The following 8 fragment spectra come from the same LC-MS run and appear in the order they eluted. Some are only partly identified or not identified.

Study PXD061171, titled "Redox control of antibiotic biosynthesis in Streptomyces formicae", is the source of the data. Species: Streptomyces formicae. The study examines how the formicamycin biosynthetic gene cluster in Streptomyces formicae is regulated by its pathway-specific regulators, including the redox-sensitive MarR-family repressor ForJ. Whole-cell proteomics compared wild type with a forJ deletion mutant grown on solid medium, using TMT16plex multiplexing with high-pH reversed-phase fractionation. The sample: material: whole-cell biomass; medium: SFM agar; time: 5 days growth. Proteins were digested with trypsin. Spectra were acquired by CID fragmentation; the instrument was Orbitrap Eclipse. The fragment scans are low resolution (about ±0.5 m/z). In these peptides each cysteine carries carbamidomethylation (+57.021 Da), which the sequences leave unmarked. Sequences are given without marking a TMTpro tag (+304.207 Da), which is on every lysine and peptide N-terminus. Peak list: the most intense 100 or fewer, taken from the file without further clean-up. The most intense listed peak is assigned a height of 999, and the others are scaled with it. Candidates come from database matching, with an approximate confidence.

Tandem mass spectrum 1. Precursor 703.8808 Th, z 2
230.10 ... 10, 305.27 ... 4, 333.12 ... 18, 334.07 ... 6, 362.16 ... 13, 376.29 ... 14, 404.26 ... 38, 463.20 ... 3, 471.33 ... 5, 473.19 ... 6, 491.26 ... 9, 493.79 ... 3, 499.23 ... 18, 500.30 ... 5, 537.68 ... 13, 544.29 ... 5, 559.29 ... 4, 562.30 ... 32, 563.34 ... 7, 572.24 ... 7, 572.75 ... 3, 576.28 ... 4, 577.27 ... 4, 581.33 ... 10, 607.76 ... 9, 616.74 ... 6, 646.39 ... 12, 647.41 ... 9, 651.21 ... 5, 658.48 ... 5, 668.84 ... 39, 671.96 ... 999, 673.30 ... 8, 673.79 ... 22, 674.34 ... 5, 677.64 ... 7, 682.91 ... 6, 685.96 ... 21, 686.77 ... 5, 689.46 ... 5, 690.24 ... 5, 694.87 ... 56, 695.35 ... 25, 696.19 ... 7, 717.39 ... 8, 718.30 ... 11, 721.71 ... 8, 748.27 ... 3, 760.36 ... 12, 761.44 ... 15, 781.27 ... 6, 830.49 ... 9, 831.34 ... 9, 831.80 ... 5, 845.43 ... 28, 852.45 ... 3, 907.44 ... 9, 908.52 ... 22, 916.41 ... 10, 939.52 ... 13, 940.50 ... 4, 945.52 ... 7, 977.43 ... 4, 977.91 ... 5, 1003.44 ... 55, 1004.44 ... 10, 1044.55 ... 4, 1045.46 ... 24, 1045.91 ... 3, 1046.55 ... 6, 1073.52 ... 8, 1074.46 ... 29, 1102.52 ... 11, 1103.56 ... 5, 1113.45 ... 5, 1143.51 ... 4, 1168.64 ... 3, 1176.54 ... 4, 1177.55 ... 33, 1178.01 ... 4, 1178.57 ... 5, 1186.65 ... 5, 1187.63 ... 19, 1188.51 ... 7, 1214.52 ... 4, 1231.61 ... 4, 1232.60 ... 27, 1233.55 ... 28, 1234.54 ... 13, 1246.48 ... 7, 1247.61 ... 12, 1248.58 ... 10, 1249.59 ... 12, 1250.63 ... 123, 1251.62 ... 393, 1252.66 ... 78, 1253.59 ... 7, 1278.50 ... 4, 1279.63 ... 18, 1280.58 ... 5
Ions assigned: nothing assigned
Proposed sequence: no reliable match

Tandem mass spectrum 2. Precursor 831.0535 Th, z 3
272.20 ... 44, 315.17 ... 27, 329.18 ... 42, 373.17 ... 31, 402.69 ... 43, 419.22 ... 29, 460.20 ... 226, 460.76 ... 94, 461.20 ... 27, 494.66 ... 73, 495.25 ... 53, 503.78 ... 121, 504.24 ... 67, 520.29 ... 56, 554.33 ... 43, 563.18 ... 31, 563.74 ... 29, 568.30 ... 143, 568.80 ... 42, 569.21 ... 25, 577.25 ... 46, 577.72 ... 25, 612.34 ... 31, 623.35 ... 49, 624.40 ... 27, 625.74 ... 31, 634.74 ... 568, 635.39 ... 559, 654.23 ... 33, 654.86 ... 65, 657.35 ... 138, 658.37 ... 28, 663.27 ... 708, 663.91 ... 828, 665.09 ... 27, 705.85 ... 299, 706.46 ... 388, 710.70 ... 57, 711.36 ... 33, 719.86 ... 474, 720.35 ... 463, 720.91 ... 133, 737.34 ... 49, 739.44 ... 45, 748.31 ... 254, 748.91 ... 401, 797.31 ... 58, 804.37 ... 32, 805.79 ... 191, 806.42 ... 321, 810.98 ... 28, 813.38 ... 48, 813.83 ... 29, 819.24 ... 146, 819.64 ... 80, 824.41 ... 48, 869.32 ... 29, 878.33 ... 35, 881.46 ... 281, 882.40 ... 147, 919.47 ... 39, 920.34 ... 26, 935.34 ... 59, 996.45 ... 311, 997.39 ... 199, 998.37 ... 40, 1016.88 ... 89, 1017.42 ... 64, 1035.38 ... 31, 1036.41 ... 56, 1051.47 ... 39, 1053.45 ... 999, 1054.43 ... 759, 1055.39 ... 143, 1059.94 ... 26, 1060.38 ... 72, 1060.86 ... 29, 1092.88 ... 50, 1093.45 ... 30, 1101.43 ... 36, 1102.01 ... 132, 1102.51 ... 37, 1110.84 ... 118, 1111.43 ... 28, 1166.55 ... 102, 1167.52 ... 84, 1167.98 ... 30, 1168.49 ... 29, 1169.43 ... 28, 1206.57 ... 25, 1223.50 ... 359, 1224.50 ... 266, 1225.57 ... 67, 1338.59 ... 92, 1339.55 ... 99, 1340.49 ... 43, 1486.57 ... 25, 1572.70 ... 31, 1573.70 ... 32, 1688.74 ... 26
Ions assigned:
272.20: y2
329.18: b3++
373.17: y3
402.69: b4++
419.22: b1
460.20: y4
503.78: b6++
520.29: b2
568.30: b7-H2O++
577.25: b7++
612.34: y12++
623.35: y5
634.74: b8++
657.35: b3
658.37: b3 iso1
663.27: b9++
719.86: b10++
737.34: y6
748.31: b11++
804.37: b4
805.79: b12++
824.41: y7
881.46: y8
882.40: y8 iso1
919.47: b5
920.34: b5 iso1
996.45: y9
997.39: y9 iso1
1016.88: b16++
1053.45: y10
1054.43: y10 iso1
1059.94: b17++
1110.84: b18++
1166.55: y11
1167.52: y11 iso1
1206.57: y12-NH3
1223.50: y12
1224.50: y12 iso1
1338.59: y13
1572.70: y15
1573.70: y15 iso1
Proposed sequence: NTHFDSFDGIGN[Deamidated]GSNYSTPR
P(correct): 98%
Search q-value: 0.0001
Source protein: D-alanyl-D-alanine carboxypeptidase (KY5_4136c, A0A291QCF1)
Position in protein: 171-190
Species: Streptomyces formicae
Order taken from the database: P19-R20

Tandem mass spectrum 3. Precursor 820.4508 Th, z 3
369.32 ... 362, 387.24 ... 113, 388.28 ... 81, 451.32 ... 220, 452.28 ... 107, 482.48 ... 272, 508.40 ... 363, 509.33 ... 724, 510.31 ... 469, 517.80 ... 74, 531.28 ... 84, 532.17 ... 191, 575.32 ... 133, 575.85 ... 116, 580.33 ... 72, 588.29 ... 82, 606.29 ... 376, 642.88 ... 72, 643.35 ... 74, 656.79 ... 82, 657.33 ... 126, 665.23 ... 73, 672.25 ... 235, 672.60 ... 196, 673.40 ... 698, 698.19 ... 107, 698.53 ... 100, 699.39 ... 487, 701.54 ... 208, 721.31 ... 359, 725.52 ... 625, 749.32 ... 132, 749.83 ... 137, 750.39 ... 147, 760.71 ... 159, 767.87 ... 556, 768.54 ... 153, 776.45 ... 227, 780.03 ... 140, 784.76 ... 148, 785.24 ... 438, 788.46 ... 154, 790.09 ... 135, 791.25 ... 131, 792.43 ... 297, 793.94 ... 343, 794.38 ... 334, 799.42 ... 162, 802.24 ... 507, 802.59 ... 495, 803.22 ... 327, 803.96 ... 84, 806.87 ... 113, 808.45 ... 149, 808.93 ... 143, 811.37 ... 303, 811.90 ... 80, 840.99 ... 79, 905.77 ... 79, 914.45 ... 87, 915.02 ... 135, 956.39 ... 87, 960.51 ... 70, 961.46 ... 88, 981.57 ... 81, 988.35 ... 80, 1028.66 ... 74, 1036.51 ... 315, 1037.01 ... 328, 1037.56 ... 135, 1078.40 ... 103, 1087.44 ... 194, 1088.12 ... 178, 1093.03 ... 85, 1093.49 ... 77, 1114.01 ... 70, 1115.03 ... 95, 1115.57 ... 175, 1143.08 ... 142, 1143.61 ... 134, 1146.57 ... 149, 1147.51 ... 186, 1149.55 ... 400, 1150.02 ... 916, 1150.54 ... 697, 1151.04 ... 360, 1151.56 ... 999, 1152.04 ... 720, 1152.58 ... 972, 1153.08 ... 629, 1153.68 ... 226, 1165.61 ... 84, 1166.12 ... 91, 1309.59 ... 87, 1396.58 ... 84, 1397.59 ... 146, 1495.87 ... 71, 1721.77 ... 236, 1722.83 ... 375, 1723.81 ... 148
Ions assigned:
369.32: b1++ or y3-H2O
387.24: y3
482.48: b3++
532.17: b4++
575.32: b5++
750.39: b8++
793.94: b9++
840.99: b10-H2O++
905.77: b11-H2O++
914.45: b11++
960.51: y8
1037.01: b13++
1093.03: b14++
1143.08: b15++
1146.57: y10
1149.55: b5
1309.59: y11
1396.58: y12
1495.87: y13
1721.77: y15
Proposed sequence: KPEVSYGESIEEDLVR with an M+1 precursor
P(correct): 90%
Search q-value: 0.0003
Source protein: tRNA nucleotidyltransferase (KY5_4047c, A0A291QC85)
Position in protein: 120-135
Species: Streptomyces formicae
Order taken from the database: P2-E3, G7-E8, I10-E11, E12-D13

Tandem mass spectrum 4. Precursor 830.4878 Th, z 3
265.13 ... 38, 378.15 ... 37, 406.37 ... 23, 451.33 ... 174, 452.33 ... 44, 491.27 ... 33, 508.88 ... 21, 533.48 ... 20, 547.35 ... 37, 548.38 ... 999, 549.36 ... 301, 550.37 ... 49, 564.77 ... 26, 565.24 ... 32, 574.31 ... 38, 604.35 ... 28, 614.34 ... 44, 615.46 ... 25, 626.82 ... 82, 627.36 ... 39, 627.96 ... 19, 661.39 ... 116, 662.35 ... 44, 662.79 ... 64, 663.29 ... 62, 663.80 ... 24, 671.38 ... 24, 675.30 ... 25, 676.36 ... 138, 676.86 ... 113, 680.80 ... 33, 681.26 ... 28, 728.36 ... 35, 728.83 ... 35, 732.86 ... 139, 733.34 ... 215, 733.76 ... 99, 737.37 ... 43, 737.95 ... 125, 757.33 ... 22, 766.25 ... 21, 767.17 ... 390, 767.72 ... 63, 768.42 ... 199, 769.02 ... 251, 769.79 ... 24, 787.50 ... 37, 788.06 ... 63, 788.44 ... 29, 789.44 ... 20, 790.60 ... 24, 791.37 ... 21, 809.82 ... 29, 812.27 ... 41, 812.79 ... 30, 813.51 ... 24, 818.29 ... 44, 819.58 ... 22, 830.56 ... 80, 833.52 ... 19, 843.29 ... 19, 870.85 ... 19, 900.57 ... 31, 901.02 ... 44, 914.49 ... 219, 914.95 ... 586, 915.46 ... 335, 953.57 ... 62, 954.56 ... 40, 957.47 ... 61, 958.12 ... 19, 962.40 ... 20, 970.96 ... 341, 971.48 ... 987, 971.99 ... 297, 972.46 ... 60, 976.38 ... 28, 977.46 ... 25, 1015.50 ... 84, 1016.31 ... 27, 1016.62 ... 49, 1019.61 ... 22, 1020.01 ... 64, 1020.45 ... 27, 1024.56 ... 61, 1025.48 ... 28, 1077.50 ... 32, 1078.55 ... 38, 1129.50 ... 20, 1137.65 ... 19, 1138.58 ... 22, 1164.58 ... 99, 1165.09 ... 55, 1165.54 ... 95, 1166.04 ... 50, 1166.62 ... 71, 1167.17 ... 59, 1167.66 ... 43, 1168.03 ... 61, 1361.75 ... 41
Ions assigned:
451.33: y1
452.33: y1 iso1
548.38: y2
549.36: y2 iso1
626.82: b6++
661.39: y3
662.35: y3 iso1
676.36: b7++
733.34: b8++
768.42: b9++
914.95: b11++
953.57: y5
954.56: y5 iso1
971.48: b12++
1024.56: y6
1025.48: y6 iso1
1137.65: y7
Proposed sequence: EKAEGEVLAEYLPK with an M+1 precursor
P(correct): 99%
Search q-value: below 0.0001
Source protein: Transamidase GatB domain protein (KY5_4329, A0A291QCX2)
Position in protein: 82-95
Species: Streptomyces formicae
Order taken from the database: E1-E6, E10-Y11

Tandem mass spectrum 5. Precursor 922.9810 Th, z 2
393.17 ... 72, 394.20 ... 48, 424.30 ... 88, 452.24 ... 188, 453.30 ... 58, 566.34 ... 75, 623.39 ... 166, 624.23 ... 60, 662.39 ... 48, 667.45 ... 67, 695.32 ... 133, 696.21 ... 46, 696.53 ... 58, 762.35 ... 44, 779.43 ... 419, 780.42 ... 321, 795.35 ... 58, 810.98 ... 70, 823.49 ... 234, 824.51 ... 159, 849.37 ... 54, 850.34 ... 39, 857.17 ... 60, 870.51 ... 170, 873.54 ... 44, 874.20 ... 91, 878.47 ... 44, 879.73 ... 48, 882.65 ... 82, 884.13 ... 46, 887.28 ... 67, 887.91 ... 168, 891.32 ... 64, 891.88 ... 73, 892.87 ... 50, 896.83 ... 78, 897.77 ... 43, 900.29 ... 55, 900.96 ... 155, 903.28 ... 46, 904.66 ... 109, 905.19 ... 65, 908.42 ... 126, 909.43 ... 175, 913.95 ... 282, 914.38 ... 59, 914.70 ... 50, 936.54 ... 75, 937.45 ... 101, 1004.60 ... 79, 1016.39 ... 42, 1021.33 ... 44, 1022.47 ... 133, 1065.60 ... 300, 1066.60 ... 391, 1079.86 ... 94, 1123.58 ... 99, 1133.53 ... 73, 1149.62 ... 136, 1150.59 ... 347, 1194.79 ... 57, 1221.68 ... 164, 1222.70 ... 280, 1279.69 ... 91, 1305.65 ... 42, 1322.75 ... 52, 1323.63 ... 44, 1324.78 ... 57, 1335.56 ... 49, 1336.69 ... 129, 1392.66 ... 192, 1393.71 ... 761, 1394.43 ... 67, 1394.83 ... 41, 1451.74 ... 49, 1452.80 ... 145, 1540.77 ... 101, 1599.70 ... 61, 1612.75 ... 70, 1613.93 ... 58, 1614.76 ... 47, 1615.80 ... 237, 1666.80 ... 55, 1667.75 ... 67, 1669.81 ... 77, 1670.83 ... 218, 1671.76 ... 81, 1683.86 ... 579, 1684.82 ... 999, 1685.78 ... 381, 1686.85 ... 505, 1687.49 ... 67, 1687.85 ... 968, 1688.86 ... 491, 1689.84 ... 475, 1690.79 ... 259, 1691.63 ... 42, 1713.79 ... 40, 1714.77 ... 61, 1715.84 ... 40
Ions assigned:
393.17: y3
424.30: a1
452.24: b1
453.30: b1 iso1
566.34: b3
623.39: y5
624.23: y5 iso1
667.45: a4
695.32: b4
696.21: b4 iso1
762.35: y7-NH3
779.43: y7
823.49: b5
824.51: b5 iso1
908.42: y8
936.54: b6
1004.60: y9-NH3
1065.60: b7
1149.62: y10
1221.68: b9
1305.65: b10-NH3
1322.75: b10
1323.63: b10 iso1
1392.66: y13
1451.74: b11
1669.81: b13
Proposed sequence: FGGEQLEGVTEFAR with an M+1 precursor
P(correct): 55%
Other candidates: FGGEQ[Deamidated]LEGVTEFAR (confidence 40%)
The extra dalton could be deamidation or an isotope peak.
Source protein: Chorismate dehydratase (mqnA, A0A291QDT4)
Position in protein: 275-288
Species: Streptomyces formicae

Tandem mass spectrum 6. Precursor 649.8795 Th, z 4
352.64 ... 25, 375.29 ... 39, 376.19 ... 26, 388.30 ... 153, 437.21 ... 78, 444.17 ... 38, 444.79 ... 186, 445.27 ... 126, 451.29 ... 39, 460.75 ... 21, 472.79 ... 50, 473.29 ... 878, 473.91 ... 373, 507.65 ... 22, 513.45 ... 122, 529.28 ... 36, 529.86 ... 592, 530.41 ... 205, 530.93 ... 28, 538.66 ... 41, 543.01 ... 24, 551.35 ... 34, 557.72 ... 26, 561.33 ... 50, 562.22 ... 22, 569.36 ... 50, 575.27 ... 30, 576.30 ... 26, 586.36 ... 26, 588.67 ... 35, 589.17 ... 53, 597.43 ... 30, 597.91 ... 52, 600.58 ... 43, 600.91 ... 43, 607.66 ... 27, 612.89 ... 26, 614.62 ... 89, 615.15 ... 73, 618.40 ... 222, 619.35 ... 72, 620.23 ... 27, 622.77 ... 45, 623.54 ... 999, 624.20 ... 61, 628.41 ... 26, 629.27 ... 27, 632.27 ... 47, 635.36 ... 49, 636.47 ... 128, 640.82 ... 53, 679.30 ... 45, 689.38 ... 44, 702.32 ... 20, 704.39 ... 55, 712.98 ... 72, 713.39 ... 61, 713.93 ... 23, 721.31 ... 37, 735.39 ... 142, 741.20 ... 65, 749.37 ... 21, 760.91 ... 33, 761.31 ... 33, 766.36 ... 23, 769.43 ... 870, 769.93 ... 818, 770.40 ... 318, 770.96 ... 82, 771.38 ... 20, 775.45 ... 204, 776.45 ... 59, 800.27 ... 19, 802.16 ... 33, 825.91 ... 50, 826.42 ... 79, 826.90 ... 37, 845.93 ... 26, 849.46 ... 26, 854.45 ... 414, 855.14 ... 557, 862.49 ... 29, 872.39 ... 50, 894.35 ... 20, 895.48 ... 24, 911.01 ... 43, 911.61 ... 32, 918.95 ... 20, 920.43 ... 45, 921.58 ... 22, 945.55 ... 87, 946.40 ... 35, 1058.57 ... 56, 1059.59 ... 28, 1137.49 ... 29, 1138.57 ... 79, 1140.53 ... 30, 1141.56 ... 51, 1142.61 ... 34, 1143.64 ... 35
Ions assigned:
375.29: y3
388.30: b6++
444.79: b7++
513.45: y16+++
561.33: y5
562.22: y5 iso1
618.40: y6
619.35: y6 iso1
689.38: y7
704.39: b5
769.43: y16++
775.45: b6
776.45: b6 iso1
854.45: y18++
945.55: b8
1058.57: b9
1059.59: b9 iso1
Proposed sequence: ATLGGALGLPLRPGAEGAAGSVSLR with an M+1 precursor
P(correct): 99%
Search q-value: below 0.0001
Source protein: beta-N-acetylhexosaminidase (KY5_3101c, A0A291Q8U4)
Position in protein: 44-68
Species: Streptomyces formicae
Order taken from the database: A1-G5, P10-A18, S21-V22, S23-R25

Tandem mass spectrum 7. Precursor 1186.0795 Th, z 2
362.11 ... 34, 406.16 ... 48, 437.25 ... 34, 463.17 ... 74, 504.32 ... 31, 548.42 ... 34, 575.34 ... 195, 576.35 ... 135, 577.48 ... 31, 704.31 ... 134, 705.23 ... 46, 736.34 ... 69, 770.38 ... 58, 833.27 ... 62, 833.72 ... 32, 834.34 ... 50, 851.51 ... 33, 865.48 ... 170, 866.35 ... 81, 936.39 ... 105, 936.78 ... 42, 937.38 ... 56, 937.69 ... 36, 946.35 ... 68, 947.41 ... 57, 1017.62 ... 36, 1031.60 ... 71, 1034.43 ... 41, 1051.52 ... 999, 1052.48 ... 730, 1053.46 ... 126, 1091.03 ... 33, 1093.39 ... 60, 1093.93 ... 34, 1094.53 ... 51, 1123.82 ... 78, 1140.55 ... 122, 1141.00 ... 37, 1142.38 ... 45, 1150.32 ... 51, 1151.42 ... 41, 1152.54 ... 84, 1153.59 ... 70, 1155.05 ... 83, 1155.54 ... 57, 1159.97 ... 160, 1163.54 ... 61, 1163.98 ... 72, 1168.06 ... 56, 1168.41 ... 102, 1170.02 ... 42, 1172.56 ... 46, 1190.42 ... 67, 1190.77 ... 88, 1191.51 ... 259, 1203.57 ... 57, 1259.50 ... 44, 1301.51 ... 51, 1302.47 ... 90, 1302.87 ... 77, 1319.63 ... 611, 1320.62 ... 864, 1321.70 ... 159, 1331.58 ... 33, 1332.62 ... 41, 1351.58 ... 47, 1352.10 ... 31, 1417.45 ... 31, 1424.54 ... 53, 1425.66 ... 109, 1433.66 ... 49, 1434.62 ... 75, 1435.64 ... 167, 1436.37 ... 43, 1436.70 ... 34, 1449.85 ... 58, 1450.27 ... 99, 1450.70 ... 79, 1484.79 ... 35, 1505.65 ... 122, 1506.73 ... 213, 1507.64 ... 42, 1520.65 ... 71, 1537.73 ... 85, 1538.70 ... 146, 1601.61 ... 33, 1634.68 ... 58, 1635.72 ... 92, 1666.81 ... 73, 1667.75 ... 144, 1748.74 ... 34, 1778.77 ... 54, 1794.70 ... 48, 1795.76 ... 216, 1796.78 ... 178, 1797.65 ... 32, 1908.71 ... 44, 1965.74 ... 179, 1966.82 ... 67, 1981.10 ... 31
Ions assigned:
406.16: b1
463.17: b2
504.32: y4
548.42: a3
575.34: y5
576.35: b3
577.48: b3 iso1
704.31: y6
705.23: y6 iso1
736.34: b4
833.27: y7
865.48: b5
866.35: b5 iso1
936.39: b6
946.35: y8
1051.52: b7
1052.48: b7 iso1
1152.54: a8
1163.54: b8-NH3
1172.56: y10-H2O
1190.77: y10
1259.50: b9-H2O
1319.63: y11
1424.54: b10
1434.62: y12
1505.65: y13
1537.73: b11
1634.68: y14
1666.81: b12
1794.70: y15
1795.76: b13
1796.78: b13 iso1
Proposed sequence: TGLCEADEPFLEEALTDR with an M+1 precursor
P(correct): 99%
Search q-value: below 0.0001
Source protein: Uncharacterized protein (KY5_4892c, A0A291QDM4)
Position in protein: 232-249
Species: Streptomyces formicae
Order taken from the database: P9-F10, L15-R18

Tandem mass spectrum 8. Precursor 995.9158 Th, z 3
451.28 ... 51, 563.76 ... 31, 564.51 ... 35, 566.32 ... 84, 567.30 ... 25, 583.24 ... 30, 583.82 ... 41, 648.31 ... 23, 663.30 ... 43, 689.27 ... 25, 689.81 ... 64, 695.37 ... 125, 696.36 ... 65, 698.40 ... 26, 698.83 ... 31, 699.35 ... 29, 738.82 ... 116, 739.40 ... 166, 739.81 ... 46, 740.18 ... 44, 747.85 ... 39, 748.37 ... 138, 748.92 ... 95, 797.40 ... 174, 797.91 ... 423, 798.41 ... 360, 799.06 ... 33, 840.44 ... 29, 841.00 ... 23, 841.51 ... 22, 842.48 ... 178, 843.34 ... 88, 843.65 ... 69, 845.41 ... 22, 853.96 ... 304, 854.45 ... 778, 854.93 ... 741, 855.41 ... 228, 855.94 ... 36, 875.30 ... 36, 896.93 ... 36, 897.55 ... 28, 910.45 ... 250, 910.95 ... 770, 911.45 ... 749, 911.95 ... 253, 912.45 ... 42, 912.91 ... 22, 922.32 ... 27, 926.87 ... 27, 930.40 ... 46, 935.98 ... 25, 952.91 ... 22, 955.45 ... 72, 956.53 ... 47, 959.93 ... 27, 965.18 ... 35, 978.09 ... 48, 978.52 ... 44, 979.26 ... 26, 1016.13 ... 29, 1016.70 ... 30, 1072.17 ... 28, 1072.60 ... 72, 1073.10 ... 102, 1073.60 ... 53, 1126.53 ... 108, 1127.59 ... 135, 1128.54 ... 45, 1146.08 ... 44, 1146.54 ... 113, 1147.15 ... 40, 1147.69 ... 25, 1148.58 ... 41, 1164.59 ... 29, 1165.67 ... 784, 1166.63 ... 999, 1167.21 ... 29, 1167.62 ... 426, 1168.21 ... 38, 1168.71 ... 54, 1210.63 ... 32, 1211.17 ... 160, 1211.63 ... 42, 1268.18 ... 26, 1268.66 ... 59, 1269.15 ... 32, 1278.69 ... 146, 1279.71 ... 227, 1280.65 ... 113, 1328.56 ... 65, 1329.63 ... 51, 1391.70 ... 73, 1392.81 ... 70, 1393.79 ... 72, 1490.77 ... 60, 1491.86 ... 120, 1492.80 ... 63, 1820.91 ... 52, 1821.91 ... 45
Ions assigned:
451.28: y1
566.32: y2
567.30: y2 iso1
695.37: y3
696.36: y3 iso1
698.40: b12++
699.35: b4
738.82: b13-H2O++
748.37: b13++
797.91: b14++
842.48: y4
843.34: y4 iso1
854.45: b15++
910.95: b16++
955.45: y5
956.53: y5 iso1
1072.17: b19++
1126.53: b9
1165.67: y7
1278.69: y8
1391.70: y9
1392.81: y9 iso1
1490.77: y10
Proposed sequence: IHSGLGDAAPATVVIIPILFEDK with an M+1 precursor
P(correct): 99%
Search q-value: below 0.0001
Source protein: Circadian input-output histidine kinase CikA (KY5_2675, A0A291Q895)
Position in protein: 863-885
Species: Streptomyces formicae
Order taken from the database: I1-G4, L5-A9, P10-T12, P17-I18